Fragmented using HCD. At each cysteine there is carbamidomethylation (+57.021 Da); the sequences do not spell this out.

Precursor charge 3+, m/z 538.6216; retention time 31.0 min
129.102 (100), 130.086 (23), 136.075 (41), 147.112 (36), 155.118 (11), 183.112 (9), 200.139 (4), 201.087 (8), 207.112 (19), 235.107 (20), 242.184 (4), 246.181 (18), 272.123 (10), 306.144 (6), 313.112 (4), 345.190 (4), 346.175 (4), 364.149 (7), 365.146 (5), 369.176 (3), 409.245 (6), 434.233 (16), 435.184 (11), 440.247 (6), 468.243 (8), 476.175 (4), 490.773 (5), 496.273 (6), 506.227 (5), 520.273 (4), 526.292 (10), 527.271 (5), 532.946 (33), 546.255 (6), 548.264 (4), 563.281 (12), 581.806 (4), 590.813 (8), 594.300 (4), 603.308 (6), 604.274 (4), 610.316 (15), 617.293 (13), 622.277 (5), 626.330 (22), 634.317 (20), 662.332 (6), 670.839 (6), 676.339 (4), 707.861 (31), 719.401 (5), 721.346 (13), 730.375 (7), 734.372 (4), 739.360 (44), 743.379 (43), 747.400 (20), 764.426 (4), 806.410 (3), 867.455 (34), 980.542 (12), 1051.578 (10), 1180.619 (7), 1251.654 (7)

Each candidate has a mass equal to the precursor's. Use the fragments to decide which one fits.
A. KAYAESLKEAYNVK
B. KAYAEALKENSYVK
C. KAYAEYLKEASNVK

Answer: B
Tally of matched b and y ions: 14 for A, 24 for B and 14 for C.

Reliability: 99%
Matched peaks: 129.102 y1-H2O, 130.086 y1-NH3, 136.075 immonium Y, 147.112 y1, 183.112 b2-NH3, 200.139 b2, 201.087 AE internal, 207.112 AY-CO internal, 235.107 AY internal, 242.184 LK internal, 246.181 y2, 272.123 AEA internal, 306.144 AYA internal, 345.190 b3-H2O, 346.175 b3-NH3, 364.149 YAE internal, 365.146 NSY internal, 409.245 y3, 434.233 b4, 435.184 AYAE internal, 490.773 y8++, 496.273 y4, 526.292 y9++, 532.946 p-NH3+++, 546.255 b5-NH3, 563.281 b5, 581.806 y10-H2O++, 590.813 y10++, 594.300 b11-H2O++, 603.308 b11++, 610.316 y5, 617.293 b6-NH3, 626.330 y11++, 634.317 b6, 707.861 y12++, 719.401 a7, 721.346 y6-H2O, 730.375 b7-NH3, 734.372 b13++, 739.360 y6, 743.379 y13++, 747.400 b7, 867.455 y7, 980.542 y8, 1051.578 y9, 1180.619 y10, 1251.654 y11